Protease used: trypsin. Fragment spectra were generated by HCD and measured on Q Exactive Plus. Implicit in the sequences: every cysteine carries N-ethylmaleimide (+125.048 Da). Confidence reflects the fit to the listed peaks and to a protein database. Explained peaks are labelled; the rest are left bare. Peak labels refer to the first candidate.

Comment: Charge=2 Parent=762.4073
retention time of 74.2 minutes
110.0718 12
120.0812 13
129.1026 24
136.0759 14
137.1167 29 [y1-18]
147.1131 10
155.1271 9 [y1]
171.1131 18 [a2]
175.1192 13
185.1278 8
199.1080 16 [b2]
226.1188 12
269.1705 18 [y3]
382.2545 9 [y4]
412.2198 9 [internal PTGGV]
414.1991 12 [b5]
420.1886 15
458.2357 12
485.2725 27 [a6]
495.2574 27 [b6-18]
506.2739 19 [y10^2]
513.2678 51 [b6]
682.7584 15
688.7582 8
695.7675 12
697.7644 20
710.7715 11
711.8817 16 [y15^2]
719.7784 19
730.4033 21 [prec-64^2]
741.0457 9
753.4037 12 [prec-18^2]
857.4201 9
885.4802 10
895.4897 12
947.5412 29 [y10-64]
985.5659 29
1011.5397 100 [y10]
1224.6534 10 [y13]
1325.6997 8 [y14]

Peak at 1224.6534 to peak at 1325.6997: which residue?
The difference is 101.0463, which corresponds to threonine (T), residue mass 101.0477.

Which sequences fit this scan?
- TPTGGVPM(+15.99)TGNLLGGK(+8.01) (prob. 99%)

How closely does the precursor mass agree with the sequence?
The mass error is +6.3 ppm, as the calculated m/z is 762.4025.